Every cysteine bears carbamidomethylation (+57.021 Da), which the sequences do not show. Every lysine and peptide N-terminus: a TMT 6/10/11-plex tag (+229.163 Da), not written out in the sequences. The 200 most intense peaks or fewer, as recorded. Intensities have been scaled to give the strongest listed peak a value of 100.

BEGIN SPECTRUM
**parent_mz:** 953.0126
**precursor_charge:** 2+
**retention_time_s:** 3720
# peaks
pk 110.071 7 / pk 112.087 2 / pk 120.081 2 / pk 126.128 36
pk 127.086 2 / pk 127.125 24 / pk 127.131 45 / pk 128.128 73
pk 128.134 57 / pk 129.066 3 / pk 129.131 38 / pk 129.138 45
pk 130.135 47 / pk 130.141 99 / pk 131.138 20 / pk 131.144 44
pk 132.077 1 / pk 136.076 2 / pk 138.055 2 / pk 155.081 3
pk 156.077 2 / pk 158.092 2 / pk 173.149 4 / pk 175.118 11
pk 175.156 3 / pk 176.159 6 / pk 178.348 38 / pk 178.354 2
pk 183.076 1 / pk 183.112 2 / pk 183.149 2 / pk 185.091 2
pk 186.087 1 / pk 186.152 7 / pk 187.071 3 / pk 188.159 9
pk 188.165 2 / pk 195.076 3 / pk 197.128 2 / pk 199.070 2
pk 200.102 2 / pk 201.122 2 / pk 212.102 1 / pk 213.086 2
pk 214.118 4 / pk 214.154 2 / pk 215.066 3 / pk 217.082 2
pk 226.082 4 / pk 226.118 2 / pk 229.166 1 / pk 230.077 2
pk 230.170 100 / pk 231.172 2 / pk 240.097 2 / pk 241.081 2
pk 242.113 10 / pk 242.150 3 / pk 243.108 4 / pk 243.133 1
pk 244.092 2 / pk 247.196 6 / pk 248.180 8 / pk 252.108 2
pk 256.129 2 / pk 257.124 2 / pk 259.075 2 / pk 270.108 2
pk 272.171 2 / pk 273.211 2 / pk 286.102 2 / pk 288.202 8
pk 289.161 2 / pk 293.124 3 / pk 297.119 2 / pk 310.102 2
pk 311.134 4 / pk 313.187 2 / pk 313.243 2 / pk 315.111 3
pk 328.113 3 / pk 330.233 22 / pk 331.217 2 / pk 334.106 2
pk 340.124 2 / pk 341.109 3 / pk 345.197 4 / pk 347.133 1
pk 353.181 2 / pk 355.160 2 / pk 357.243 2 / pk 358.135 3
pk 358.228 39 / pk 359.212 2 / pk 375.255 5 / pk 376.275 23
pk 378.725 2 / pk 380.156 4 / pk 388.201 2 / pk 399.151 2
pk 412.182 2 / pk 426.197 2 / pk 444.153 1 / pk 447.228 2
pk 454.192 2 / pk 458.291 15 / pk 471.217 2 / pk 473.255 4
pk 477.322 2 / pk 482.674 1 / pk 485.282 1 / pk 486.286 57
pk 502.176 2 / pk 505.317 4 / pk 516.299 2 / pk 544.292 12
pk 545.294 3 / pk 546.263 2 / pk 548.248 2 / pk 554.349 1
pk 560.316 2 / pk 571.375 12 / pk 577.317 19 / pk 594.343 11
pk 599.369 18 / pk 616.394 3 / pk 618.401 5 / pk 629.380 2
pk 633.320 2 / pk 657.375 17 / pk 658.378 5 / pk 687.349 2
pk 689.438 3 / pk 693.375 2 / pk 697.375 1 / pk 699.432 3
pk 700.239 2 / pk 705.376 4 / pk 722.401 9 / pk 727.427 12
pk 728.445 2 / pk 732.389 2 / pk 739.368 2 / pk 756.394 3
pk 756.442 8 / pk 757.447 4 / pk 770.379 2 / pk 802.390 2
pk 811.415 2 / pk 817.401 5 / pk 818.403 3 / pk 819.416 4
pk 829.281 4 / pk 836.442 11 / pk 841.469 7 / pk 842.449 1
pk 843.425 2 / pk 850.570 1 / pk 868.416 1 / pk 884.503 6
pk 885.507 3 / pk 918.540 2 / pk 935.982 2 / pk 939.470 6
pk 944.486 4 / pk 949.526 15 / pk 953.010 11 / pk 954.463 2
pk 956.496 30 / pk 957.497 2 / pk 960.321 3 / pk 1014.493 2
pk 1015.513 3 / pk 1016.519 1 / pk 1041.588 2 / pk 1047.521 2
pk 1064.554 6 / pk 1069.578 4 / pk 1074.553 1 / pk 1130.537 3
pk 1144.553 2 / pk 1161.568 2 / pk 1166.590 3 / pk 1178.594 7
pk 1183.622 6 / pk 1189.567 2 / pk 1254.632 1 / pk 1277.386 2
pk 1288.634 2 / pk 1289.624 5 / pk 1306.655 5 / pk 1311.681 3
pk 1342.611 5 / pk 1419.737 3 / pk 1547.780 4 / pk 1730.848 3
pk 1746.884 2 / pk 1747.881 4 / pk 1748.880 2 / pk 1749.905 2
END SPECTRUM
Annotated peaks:
376.275	y1
594.343	y2
722.401	y3
836.442	y4
949.526	y5
1064.554	y6
1178.594	y7
1306.655	y8
1419.737	y9
358.228	b1
486.286	b2
599.369	b3
727.427	b4
841.469	b5
956.496	b6
1069.578	b7
1183.622	b8
1311.681	b9
577.317	y2-NH3
705.376	y3-NH3
819.416	y4-NH3
1047.521	y6-NH3
1161.568	y7-NH3
1288.634	y8-H2O
1289.624	y8-NH3
939.470	b6-NH3
1166.590	b8-NH3
330.233	a1
458.291	a2
571.375	a3
699.432	a4
1041.588	a7
953.010	precursor++
214.154	int QI-CO
230.077	int ND
242.150	int QI
243.108	int QN
347.133	int QW[Dioxidation]
358.135	int QND
471.217	int IQND
230.170	cleaved tag
126.128	reporter
127.125	reporter
127.131	reporter
128.128	reporter
128.134	reporter
129.131	reporter
129.138	reporter
130.135	reporter
130.141	reporter
131.138	reporter
131.144	reporter
231.172	cleaved tag iso1
957.497	b6 iso1
Likeliest peptide: QQIQNDLNQW[Dioxidation]K
Match probability: 90%
PTMs: dioxidation on W10
Elemental formula: C77[13C]8H135N21[15N]2O26
Precursor error: -2.7 ppm
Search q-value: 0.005
Order taken from the database: none

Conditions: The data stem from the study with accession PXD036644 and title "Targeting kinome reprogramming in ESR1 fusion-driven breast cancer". The study's record names Homo sapiens and Mus musculus. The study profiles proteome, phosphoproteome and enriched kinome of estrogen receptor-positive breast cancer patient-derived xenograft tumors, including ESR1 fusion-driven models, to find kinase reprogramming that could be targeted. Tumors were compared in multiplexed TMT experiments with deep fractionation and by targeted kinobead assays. The sample: material: patient-derived xenograft tumor; clinical group: ER-positive breast cancer; fraction: 04. The peptides come from proteins digested with trypsin. The spectra come from LTQ Orbitrap, and fragmentation was by HCD.